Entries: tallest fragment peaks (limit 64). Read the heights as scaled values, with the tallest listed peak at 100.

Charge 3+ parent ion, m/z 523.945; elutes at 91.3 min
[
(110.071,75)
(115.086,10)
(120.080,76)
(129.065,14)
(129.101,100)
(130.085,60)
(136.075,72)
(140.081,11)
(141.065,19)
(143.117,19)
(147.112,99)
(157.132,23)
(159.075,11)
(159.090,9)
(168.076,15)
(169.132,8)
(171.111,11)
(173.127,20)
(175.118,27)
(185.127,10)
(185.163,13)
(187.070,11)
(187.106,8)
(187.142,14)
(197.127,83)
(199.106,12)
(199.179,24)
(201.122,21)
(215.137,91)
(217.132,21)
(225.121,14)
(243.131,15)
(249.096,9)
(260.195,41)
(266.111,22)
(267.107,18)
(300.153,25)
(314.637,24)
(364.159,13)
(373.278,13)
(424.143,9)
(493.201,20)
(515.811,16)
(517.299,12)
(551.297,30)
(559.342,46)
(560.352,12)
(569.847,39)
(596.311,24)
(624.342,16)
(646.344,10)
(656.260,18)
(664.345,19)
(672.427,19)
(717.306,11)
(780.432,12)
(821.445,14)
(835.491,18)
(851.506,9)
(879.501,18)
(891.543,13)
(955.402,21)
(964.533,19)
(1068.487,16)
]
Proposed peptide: ELPEHEYLGELIK - 0.99
Modified residues: none
Chemical formula: C72H112N16O23
Calculated mass: 1568.8086 Da
Matched intensity: 56%
Backbone bonds with an ion: 10 of 12
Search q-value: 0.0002
Neutral mass: 1568.813 Da
Order not shown by the fragments: E1-L2, P3-E4
Assigned peaks: Imm-H 110.071 | y1-H2O 129.101 | y1-NH3 130.085 | Imm-Y 136.075 | internal LG-CO 143.117 | y1 147.112 | internal GE-CO 159.075 | internal LG 171.111 | internal GE 187.070 | y3²⁺ 187.142 | a2 215.137 | b2-H2O 225.121 | b2 243.131 | internal EH-H2O 249.096 | y2 260.195 | internal EH 267.107 | internal LGE 300.153 | internal PEH 364.159 | y3 373.278 | internal PEHE 493.201 | y9²⁺ 551.297 | y5 559.342 | internal PEHEY 656.260 | y11²⁺ 664.345 | y6 672.427 | y7 835.491 | y8 964.533 | b9 1068.487

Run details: Enzyme used for proteolysis: trypsin. Fragment spectra were generated by HCD and measured on Q Exactive Plus.